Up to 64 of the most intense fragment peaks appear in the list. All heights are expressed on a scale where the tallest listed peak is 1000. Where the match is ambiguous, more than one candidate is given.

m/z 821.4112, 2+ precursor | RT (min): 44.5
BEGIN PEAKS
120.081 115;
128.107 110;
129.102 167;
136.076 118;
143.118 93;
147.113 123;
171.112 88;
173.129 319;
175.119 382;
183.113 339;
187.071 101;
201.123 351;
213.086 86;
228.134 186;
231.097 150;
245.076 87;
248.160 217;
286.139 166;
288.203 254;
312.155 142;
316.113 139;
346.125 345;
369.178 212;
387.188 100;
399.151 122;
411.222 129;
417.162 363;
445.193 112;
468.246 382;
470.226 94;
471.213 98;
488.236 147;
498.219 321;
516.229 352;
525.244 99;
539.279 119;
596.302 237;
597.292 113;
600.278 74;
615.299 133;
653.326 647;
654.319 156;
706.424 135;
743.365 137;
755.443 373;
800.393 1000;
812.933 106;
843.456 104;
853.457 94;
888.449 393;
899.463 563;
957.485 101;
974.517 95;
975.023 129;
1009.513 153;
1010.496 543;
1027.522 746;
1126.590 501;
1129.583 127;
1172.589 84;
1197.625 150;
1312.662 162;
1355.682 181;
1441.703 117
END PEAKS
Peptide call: VTEDAVQVFGGAGYTK
How sure: 0.99
Formula: C73H112N18O25 | Bond coverage: 14 of 15 | Protein match: Butyryl-CoA dehydrogenase (acd, Q0RM16) | Species: Frankia alni | Neutral mass: 1640.808 Da | Stretches of unproven order: V1-T2
Identified fragments:
* 120.081 = imm(F)
* 129.102 = y(1)-H2O
* 136.076 = imm(Y)
* 143.118 = int AV-CO
* 147.113 = y(1)
* 171.112 = int AV
* 173.129 = a(2)
* 183.113 = b(2)-H2O
* 187.071 = int DA
* 201.123 = b(2)
* 213.086 = int TE-H2O
* 228.134 = int VQ
* 231.097 = int TE
* 245.076 = int ED
* 248.160 = y(2)
* 286.139 = int DAV
* 312.155 = b(3)-H2O
* 316.113 = int EDA
* 346.125 = int TED
* 411.222 = y(3)
* 417.162 = int TEDA
* 445.193 = b(4)
* 468.246 = y(4)
* 488.236 = a(5)
* 498.219 = b(5)-H2O
* 516.229 = b(5)
* 539.279 = y(5)
* 596.302 = y(6)
* 597.292 = b(6)-H2O
* 615.299 = b(6)
* 653.326 = y(7)
* 743.365 = b(7)
* 800.393 = y(8)
* 899.463 = y(9)
* 1009.513 = y(10)-H2O
* 1010.496 = y(10)-NH3
* 1027.522 = y(10)
* 1126.590 = y(11)
* 1197.625 = y(12)
* 1312.662 = y(13)
* 1441.703 = y(14)

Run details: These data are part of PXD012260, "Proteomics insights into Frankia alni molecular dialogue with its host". The sample was taken from Frankia alni ACN14a. Experimental condition: strain: ACN14a. The protease used was trypsin. The experiment used Q Exactive as its mass spectrometer.